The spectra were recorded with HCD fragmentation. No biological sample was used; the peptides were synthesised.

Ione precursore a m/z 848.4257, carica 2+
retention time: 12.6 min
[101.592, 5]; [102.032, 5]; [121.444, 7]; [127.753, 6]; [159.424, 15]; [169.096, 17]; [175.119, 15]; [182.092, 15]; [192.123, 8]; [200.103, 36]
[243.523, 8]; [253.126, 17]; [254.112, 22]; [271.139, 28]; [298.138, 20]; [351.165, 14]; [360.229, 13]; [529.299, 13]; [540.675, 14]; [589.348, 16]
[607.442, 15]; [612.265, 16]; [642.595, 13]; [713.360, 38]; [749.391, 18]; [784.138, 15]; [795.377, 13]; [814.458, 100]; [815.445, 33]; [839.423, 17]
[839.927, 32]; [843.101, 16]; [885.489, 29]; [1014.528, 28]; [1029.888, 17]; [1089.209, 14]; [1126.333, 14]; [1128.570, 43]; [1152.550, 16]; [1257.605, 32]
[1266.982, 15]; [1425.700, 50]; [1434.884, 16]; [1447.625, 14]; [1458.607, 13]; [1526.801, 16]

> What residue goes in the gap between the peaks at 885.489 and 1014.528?
Between the peaks lies a gap of 129.039, matching glutamate (E), for which the residue mass is 129.043.

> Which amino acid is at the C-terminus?
R = arginine.

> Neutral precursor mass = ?
Multiplying (m/z − 1.00728) by 2 gives a neutral mass of 1694.837 Da.

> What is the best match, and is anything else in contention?
QAAPAENEAPQTQGKR
Match confidence: 0.99

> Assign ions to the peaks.
int AP 169.10, y1 175.12, b2-H2O 182.09, b2 200.10, b3-H2O 253.13, b3-NH3 254.11, b3 271.14, int PAE 298.14, b4-NH3 351.17, y3 360.23, y5 589.35, int PAENEA 612.27, y13 2+ 713.36, y7 814.46, p-H2O 2+ 839.42, p-H2O 2+ iso1 839.93, y8 885.49, y9 1014.53, y10 1128.57, y11 1257.61, y13 1425.70

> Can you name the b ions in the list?
b2 and b3.

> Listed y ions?
y1, y3, y5, y7, y8, y9, y10, y11 and y13.

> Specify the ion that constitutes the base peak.
m/z 814.458 represents y7, namely the last 7 residues (PQTQGKR), charge 1+.

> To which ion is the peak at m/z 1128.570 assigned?
m/z 1128.570 = y10; the last 10 residues (NEAPQTQGKR), charge 1+.